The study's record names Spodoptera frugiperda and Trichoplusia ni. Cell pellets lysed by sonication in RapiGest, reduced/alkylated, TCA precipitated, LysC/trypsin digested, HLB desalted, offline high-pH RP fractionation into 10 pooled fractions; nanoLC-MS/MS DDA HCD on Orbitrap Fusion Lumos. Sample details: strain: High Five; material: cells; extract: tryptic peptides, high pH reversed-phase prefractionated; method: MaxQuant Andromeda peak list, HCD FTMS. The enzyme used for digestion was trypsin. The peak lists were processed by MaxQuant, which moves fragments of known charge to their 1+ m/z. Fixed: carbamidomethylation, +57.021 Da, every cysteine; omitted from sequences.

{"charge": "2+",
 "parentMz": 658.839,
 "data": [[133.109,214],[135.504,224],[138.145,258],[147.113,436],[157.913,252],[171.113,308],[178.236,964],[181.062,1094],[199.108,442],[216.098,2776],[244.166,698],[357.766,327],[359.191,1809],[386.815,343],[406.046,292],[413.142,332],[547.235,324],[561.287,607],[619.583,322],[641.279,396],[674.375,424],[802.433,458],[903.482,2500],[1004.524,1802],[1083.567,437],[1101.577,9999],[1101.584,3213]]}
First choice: SQPTTQLTDTPK
Chance of being right: 99%
Alternative assignments: n/a
Chemical formula: C55H93N15O22
Matched intensity: 67%
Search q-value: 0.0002
Residues the ladder does not order: S1-Q2, T8-T10
Annotated peaks:
147.113	y1
171.113	int(PT-CO)
199.108	int(PT)
216.098	b2
244.166	y2
561.287	y5
674.375	y6
802.433	y7
903.482	y8
1004.524	y9
1083.567	y10-H2O
1101.577	y10